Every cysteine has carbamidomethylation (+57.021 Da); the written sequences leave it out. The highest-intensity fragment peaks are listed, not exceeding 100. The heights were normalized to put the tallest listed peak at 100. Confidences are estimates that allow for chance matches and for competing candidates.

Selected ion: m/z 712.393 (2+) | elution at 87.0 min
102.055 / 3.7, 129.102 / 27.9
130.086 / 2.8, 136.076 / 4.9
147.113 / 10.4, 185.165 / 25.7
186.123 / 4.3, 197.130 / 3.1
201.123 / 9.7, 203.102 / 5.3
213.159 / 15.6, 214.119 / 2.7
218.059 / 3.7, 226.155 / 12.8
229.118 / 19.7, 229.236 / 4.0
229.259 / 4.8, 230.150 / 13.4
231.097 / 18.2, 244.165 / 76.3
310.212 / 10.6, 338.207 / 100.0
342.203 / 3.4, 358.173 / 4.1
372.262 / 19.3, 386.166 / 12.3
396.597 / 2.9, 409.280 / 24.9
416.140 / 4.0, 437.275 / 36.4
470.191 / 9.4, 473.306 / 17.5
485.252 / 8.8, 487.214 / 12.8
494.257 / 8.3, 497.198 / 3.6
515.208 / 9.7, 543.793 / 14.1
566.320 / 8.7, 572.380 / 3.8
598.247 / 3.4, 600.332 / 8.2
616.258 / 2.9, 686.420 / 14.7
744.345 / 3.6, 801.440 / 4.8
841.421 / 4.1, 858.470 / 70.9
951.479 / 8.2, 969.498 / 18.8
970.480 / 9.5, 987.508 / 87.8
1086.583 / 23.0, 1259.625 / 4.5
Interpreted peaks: 147.113 [y1], 244.165 [y2], 372.262 [y3], 473.306 [y4], 572.380 [y5], 686.420 [y6], 801.440 [y7], 858.470 [y8], 987.508 [y9], 494.257 [y9²⁺], 1086.583 [y10], 543.793 [y10²⁺], 600.332 [y11²⁺], 338.207 [b3], 437.275 [b4], 566.320 [b5], 951.479 [b9], 129.102 [y1-H2O], 130.086 [y1-NH3], 226.155 [y2-H2O], 969.498 [y9-H2O], 970.480 [y9-NH3], 485.252 [y9-H2O²⁺], 197.130 [a2], 310.212 [a3], 409.280 [a4], 185.165 [internal-LV-CO], 186.123 [internal-NV-CO], 201.123 [internal-VT], 213.159 [internal-LV], 214.119 [internal-NV], 229.118 [internal-VE], 230.150 [internal-TK], 342.203 [internal-LVE], 386.166 [internal-GDNV], 416.140 [internal-EGDN], 102.055 [imm E]
Top hit: [-17.0265]-QILVEGDNVTKPK
Confidence: 0.99
Next best: none close
Mods: cyclisation to pyroglutamate on the N-terminus
Calculated mass: 1422.7718 Da
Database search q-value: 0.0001
Measured neutral mass: 1422.771 Da

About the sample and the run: Species: Caenorhabditis elegans. Recorded for this sample: material: whole animals, neuronal proteins labelled by TurboID; genotype: pkc-1(nj3) loss of function; pan-neuronal TurboID; time: young adult; extract: streptavidin-enriched proteins, total peptides. The proteins had been digested by trypsin. Spectra were recorded on Q Exactive HF using HCD fragmentation.